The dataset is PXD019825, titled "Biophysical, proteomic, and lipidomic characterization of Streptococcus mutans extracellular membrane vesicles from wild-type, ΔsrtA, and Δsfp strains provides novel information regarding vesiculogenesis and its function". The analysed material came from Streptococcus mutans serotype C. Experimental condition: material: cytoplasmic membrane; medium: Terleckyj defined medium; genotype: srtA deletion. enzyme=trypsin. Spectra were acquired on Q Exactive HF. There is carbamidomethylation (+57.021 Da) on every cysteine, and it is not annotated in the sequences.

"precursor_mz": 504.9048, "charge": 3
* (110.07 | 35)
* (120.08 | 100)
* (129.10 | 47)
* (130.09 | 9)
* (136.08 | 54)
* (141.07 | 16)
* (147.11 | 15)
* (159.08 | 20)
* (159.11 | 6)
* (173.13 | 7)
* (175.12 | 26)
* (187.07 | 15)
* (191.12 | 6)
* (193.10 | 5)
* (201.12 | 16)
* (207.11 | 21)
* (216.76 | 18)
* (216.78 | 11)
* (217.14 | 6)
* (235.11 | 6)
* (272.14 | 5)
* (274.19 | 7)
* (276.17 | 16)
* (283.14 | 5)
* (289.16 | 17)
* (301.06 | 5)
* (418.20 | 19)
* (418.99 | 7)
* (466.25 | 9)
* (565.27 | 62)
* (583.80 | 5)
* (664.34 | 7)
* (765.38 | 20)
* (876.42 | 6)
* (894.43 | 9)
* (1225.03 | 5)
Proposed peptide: GESTMIETVFENR, probability 0.99
Modifications: none
Theoretical neutral mass: 1511.6926 Da
Precursor mass error: -0.0 ppm
Matched intensity: 52%
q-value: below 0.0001
Protein match: UDP-N-acetylglucosamine 1-carboxyvinyltransferase 1 (murA1, Q8DT57)
Species: Streptococcus mutans
Stretches of unproven order: G1-E2, S3-I6
Fragment matches:
mz,ion
120.08,Imm-F
159.08,a_2
173.13,int. TV-CO
175.12,y_1
187.07,b_2
201.12,int. TV
272.14,y_2-NH3
283.14,y_4++
289.16,y_2
418.20,y_3
565.27,y_4
664.34,y_5
765.38,y_6
876.42,y_7-H2O
894.43,y_7